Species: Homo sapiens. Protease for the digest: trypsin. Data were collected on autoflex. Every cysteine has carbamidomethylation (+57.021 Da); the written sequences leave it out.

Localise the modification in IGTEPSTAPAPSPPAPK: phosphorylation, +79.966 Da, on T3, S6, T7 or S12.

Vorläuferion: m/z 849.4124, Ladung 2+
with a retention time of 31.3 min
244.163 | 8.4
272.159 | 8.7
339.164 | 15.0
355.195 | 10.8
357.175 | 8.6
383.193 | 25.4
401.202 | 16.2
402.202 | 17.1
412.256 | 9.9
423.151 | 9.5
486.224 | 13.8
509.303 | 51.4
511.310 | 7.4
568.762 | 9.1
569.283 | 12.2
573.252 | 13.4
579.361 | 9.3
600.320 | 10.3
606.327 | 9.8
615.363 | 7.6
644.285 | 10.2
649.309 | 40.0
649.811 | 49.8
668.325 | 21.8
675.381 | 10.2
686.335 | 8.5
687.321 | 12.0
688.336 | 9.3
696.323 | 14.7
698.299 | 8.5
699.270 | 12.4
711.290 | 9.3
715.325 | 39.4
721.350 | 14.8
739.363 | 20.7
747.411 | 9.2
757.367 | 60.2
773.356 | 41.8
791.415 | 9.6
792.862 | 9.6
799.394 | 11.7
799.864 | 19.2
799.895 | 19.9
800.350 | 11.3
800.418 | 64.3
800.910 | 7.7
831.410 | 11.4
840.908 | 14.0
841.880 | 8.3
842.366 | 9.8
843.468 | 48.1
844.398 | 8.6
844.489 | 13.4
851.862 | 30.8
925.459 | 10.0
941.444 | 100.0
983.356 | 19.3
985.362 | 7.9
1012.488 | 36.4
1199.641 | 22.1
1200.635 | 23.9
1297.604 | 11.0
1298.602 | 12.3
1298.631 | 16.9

Fits S12, not T7: b8 at 757.367, y7 at 773.356 and y9 at 941.444. Localization to S12 is in line with b8 at 757.367, y7 at 773.356 and y9 at 941.444; localization to S6 is not. The evidence from b8 at 757.367, y7 at 773.356 and y9 at 941.444 fits S12 and not T3. The modification is on S12: IGTEPSTAPAPS(ph)PPAPK.

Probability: 99%
Fragment assignments: 244.163 (y2); 412.256 (y4); 509.303 (y5); 773.356 (y7); 844.398 (y8); 941.444 (y9); 1012.488 (y10); 1297.604 (y13); 649.309 (y13²⁺); 792.862 (y16²⁺); 272.159 (b3); 401.202 (b4); 686.335 (b7); 757.367 (b8); 925.459 (b10); 675.381 (y7-H3PO4); 843.468 (y9-H3PO4); 1199.641 (y13-H3PO4); 600.320 (y13-H3PO4²⁺); 383.193 (b4-H2O); 668.325 (b7-H2O); 739.363 (b8-H2O); 800.418 (parent-H3PO4²⁺); 840.908 (parent-NH3²⁺); 357.175 (int. PSTA); 649.811 (y13²⁺ 13C); 1200.635 (y13-H3PO4 13C); 1298.602 (y13 13C)